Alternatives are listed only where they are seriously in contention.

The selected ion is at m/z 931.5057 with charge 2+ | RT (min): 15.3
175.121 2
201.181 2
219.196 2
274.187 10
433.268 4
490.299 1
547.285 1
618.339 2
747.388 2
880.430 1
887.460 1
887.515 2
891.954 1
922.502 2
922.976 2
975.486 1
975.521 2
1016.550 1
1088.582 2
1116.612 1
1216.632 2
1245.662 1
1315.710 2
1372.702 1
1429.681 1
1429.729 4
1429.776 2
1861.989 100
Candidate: [+304.2054]-QGQEVELQVGTDVR - very strong, 99%
Modifications: an iTRAQ 8-plex tag on the N-terminus
Chemical formula: C71[13C]7H132N23[15N]O28
Monoisotopic mass: 1860.9848 Da
Precursor error: +6.5 ppm
Bonds covered: 10 of 13
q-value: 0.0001
Neutral mass: 1860.997 Da
Residues the ladder does not order: Q3-E4, G10-D12
Marked peaks: 175.121 (y1), 274.187 (y2), 547.285 (y5), 1016.550 (y9), 1372.702 (y12), 1429.729 (y13), 433.268 (b1), 490.299 (b2), 747.388 (b4), 975.521 (b6), 1088.582 (b7), 1216.632 (b8), 1315.710 (b9), 922.502 (precursor-18^2), 922.976 (precursor-17^2), 1861.989 (precursor)

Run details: Material from Arachis hypogaea was analysed. The sample: run type: fraction series; material: shell; extract: high-pH reversed-phase peptide fraction; itraq channels: mixed treatment conditions. Protein cleavage by trypsin. The instrument was TripleTOF 5600.